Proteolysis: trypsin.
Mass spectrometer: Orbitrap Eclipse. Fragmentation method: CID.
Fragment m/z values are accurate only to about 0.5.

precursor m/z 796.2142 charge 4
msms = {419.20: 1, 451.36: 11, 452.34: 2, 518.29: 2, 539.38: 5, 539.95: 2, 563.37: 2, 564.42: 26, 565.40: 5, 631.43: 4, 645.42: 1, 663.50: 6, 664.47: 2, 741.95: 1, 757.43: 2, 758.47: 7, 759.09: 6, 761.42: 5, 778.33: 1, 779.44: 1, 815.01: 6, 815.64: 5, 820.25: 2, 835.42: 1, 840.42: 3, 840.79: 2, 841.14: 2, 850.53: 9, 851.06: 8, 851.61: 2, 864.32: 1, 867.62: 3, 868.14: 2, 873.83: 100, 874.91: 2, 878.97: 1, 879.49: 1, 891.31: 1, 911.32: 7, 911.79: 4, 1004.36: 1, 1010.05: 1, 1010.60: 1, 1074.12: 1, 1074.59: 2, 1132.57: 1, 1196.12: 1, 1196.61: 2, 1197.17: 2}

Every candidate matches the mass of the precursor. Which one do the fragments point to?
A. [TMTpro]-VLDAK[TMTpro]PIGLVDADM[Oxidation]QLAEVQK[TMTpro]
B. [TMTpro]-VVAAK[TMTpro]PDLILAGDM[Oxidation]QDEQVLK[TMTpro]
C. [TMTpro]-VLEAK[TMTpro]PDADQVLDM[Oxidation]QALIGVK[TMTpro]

B

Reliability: 0.99
Peak identities:
* 451.36 = y1
* 564.42 = y2
* 663.50 = y3
* 539.38 = b5²⁺
* 758.47 = b9²⁺
* 815.01 = b10²⁺
* 850.53 = b11²⁺
* 873.83 = b19³⁺
* 452.34 = y1+i
* 565.40 = y2+i
* 664.47 = y3+i